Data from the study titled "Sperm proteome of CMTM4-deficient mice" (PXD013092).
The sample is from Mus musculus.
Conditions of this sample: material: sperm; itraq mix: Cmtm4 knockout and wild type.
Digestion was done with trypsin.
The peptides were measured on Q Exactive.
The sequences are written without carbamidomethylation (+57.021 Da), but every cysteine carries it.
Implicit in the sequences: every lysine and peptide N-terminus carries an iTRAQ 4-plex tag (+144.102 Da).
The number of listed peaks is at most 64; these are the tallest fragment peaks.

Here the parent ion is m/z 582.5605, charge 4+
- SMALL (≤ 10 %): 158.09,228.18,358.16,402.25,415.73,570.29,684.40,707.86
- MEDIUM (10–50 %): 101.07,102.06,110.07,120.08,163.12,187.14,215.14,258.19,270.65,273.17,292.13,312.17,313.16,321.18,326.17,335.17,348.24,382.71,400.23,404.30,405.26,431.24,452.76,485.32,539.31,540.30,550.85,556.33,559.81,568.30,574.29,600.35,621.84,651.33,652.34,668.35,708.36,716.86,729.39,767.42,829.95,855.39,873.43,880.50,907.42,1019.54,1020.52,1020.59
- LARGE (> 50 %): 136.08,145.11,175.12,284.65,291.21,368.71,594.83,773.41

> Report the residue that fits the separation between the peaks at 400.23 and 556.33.
gap=156.10; residue=arginine (R); residue mass=156.10

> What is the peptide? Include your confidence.
QTGHTLLEDYQIVERPQR
Chance of being right: 0.99
Other candidates: none close

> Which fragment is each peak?
101.07 -> Q immonium; 102.06 -> E immonium; 110.07 -> H immonium; 136.08 -> Y immonium; 145.11 -> cleaved tag; 158.09 -> y1-NH3; 175.12 -> y1; 187.14 -> internal TL-CO; 215.14 -> internal TL; 273.17 -> b1; 284.65 -> b4^2; 292.13 -> internal YQ; 326.17 -> b5-H2O^2; 335.17 -> b5^2; 358.16 -> internal LED; 382.71 -> b6-H2O^2; 400.23 -> y3; 431.24 -> b3; 539.31 -> y4-NH3; 540.30 -> a4; 556.33 -> y4; 568.30 -> b4; 570.29 -> b9^2; 594.83 -> y9^2; 651.33 -> b5-H2O; 652.34 -> y10^2; 668.35 -> y5-NH3; 707.86 -> y11-H2O^2; 708.36 -> y11-H2O^2 13C; 716.86 -> y11^2; 767.42 -> y6-NH3; 773.41 -> y12^2; 829.95 -> y13^2; 880.50 -> y7-NH3